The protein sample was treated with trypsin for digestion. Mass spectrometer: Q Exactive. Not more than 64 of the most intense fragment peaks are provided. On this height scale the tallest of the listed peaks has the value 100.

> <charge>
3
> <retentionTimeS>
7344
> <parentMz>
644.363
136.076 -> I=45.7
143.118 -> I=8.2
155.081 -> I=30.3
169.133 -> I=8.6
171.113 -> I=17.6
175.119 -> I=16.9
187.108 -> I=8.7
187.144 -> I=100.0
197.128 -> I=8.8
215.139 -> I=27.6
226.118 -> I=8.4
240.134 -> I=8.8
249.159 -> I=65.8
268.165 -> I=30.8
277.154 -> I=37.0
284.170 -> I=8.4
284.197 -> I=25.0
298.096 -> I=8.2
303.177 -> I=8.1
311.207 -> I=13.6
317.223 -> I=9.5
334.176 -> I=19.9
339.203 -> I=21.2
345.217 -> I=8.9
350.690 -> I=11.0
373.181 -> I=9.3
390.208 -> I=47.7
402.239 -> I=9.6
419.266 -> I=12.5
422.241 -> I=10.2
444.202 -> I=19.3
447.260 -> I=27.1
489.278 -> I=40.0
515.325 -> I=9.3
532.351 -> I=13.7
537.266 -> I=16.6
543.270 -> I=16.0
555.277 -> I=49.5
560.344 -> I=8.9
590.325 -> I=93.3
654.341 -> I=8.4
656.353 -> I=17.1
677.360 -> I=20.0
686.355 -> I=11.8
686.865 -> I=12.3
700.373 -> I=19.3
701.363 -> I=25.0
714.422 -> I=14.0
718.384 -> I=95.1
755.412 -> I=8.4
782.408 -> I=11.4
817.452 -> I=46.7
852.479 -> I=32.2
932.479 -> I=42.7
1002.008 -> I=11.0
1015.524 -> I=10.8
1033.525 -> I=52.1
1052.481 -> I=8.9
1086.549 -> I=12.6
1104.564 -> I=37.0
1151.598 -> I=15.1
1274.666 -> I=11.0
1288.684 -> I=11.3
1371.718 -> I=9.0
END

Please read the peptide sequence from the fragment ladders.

Since the precursor at m/z 644.363 has charge 3+, its neutral mass is 1930.067 Da.

From the C-terminus, the y series, with water plus one proton (19.018) as its origin:
y1 175.119: +156.101 = R
y2 303.177: +128.058 = Q
y3 390.208: +87.031 = S
y4 489.278: +99.070 = V
y5 590.325: +101.047 = T
y6 718.384: +128.059 = Q
y7 817.452: +99.068 = V
y8 932.479: +115.027 = D
y9 1033.525: +101.046 = T
y10 1104.564: +71.039 = A
y12 1274.666: +170.102 = perhaps A + V, or G + L/I (order unknown)
y13 1371.718: +97.052 = P
MH+ - last y ion: 559.36 = residues left unassigned

The b-ion series, read from the N-terminus, with a start of 1.007 (one proton):
b2 277.154: +276.147 = perhaps L/I + Y (order unknown)
b4 447.260: +170.106 = perhaps A + V, or G + L/I (order unknown)
b5 560.344: +113.084 = L/I
b7 714.422: +154.078 = perhaps G + P (order unknown)

The complement of y 1274.666 lies 57.01 from b 714.422: G
The complement of y 1104.564 lies 113.10 from b 714.422: L/I

From these steps alone: (276.147 Da)(170.106 Da)LPGLATDVQTVSQR. L stands for leucine or isoleucine, which have the same mass.

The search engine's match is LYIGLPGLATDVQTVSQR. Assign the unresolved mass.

LY weighs 276.147, for the gap of 276.147.
IG weighs 170.106, for the gap of 170.106.
Whole peptide: calculated 1930.052 Da, measured 1930.067.

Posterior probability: 90%
Peak annotations:
y6 718.384
y5 590.325
a2 249.159
y9 1033.525
internal PGLATD 555.277
y3 390.208
y7 817.452
imm Y 136.076
y8 932.479
y4 489.278
b2 277.154
y10 1104.564
internal GLP 268.165
internal PG 155.081
b4 447.260
internal IGL 284.197
y6-NH3 701.363
internal PGLA 339.203
y13-H2O^2+ 677.360
internal YIG 334.176
y6-H2O 700.373
internal IG 171.113
y1 175.119
b7 714.422
a5 532.351
y10-H2O 1086.549
a4 419.266
y6-H2O^2+ 350.690
y12 1274.666
y9-H2O 1015.524
y3-NH3 373.181
y13 1371.718
b5 560.344
internal VS 187.108
internal IG-CO 143.118
y2 303.177